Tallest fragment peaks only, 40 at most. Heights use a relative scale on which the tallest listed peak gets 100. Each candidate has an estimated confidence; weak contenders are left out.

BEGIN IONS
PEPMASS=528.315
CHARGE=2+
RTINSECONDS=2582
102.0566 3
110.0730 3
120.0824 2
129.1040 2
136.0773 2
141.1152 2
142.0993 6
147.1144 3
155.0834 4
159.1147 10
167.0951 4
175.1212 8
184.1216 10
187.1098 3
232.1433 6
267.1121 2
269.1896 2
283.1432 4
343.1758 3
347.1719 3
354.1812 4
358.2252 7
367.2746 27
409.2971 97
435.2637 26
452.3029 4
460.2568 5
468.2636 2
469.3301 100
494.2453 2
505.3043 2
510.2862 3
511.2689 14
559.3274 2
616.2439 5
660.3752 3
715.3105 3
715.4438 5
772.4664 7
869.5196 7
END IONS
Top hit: SVPGPLGSTIK
Chance of being right: 0.99
Mods: none
Theoretical neutral mass: 1054.6023 Da
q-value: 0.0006
Species: Leuconostoc gelidum
Annotation: 147.1144 y1 | 505.3043 y5 | 715.4438 y7 | 358.2252 y7++ | 772.4664 y8 | 869.5196 y9 | 435.2637 y9++ | 187.1098 b2 | 129.1040 y1-H2O | 159.1147 a2

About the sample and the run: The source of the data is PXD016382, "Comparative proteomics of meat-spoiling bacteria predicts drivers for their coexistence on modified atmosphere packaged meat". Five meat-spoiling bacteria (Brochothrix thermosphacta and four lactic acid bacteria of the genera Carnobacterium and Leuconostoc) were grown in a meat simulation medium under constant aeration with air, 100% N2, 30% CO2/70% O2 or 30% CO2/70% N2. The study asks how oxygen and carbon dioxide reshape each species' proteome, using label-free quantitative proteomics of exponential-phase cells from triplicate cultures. Digested with trypsin. Mass spectrometer Q Exactive HF-X, fragmentation HCD.